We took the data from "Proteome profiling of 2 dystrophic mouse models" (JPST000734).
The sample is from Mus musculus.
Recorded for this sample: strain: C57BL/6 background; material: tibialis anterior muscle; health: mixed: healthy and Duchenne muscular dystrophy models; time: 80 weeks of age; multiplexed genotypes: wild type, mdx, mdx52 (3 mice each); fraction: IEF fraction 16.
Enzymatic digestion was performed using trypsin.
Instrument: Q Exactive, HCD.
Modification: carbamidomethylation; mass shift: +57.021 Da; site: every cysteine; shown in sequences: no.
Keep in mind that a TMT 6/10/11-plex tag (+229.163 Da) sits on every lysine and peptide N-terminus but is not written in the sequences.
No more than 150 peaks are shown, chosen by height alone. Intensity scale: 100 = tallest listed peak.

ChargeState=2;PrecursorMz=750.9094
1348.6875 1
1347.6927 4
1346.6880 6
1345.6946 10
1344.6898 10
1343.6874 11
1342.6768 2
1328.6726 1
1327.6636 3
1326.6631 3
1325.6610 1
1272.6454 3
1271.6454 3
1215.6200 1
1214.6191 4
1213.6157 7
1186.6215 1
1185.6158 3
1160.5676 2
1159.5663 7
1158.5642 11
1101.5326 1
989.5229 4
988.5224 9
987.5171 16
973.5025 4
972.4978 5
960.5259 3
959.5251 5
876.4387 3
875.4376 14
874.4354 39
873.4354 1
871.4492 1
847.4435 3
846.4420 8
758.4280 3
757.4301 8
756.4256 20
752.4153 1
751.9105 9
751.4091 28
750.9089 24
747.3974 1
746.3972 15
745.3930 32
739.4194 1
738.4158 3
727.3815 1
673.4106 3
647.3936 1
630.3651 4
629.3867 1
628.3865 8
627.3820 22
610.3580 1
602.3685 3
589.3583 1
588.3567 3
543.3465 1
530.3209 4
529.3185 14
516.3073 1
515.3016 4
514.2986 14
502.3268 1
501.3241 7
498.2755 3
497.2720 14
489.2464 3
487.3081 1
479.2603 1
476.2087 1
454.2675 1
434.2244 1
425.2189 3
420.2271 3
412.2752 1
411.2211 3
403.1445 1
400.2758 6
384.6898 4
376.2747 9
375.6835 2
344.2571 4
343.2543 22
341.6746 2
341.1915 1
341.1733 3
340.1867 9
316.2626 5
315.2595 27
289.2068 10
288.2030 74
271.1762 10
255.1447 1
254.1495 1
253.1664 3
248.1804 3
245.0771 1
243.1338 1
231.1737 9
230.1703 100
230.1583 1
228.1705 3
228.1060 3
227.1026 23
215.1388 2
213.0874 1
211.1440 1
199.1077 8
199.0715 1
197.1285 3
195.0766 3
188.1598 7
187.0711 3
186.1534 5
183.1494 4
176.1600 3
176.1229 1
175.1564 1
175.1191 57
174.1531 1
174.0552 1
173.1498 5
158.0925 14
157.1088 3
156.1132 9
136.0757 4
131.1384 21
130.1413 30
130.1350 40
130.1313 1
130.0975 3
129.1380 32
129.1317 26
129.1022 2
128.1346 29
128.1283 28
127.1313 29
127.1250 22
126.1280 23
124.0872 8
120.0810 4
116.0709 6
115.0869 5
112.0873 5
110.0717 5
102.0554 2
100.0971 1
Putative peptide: IGETDELPEIR
Probability: 0.99
Formula: C62[13C]4H110N15[15N]O23; Theoretical neutral mass: 1499.8034 Da; Mass error: +0.5 ppm; Matched intensity: 85%; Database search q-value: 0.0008; Source protein: Bridge-like lipid transfer protein family member 1 (Bltp1, A2AAE1); Location: 3638-3648; Organism: Mus musculus; Neutral mass: 1499.804 Da; Order not fixed by the main ion series: P8-E9
Marked peaks: 230.1703 -> intact tag; 288.2030 -> y2; 175.1191 -> y1; 130.1350 -> reporter ion; 874.4354 -> b6; 745.3930 -> b5; 129.1380 -> reporter ion; 130.1413 -> reporter ion; 127.1313 -> reporter ion; 128.1346 -> reporter ion; 751.4091 -> precursor++ M+1; 128.1283 -> reporter ion; 315.2595 -> a1; 129.1317 -> reporter ion; 750.9089 -> precursor++; 126.1280 -> reporter ion; 227.1026 -> int PE; 627.3820 -> y5; 343.2543 -> b1; 127.1250 -> reporter ion; 131.1384 -> reporter ion; 756.4256 -> y6; 987.5171 -> b7; 746.3972 -> b5 M+1; 497.2720 -> y4-NH3; 529.3185 -> b3; 514.2986 -> y4; 158.0925 -> y1-NH3; 875.4376 -> b6 M+1; 1158.5642 -> y10; 289.2068 -> y2 M+1; 271.1762 -> y2-NH3; 340.1867 -> int ELP; 988.5224 -> b7 M+1; 751.9105 -> precursor++ M+2; 231.1737 -> intact tag M+1; 757.4301 -> y6 M+1; 199.1077 -> int PE-CO; 846.4420 -> a6; 628.3865 -> y5 M+1; 1213.6157 -> b9; 501.3241 -> a3; 1159.5663 -> y10 M+1; 400.2758 -> b2; 316.2626 -> a1 M+1; 972.4978 -> y8; 112.0873 -> imm(R-NH3); 959.5251 -> a7; 344.2571 -> b1 M+1; 630.3651 -> b4; 973.5025 -> y8 M+1; 515.3016 -> y4 M+1; 989.5229 -> b7 M+2; 183.1494 -> int LP-CO; 530.3209 -> b3 M+1; 1214.6191 -> b9 M+1; 876.4387 -> b6 M+2; 738.4158 -> y6-H2O; 157.1088 -> y1-H2O; 498.2755 -> y4-NH3 M+1; 1185.6158 -> a9; 847.4435 -> a6 M+1; 960.5259 -> a7 M+1; 187.0711 -> int GE; 758.4280 -> y6 M+2; 228.1060 -> int PE M+1; 602.3685 -> a4; 215.1388 -> int EL-CO; 102.0554 -> imm(E); 1160.5676 -> y10 M+2; 176.1229 -> y1 M+1; 1186.6215 -> a9 M+1; 245.0771 -> int DE; 1101.5326 -> y9; 341.1915 -> int ELP M+1; 747.3974 -> b5 M+2; 610.3580 -> y5-NH3; 739.4194 -> y6-H2O M+1; 516.3073 -> y4 M+2; 727.3815 -> b5-H2O; 629.3867 -> y5 M+2; 871.4492 -> y7; 243.1338 -> int EL; 403.1445 -> int GETD; 211.1440 -> int LP; 1215.6200 -> b9 M+2; 502.3268 -> a3 M+1; 130.1313 -> reporter ion; 752.4153 -> precursor++ M+3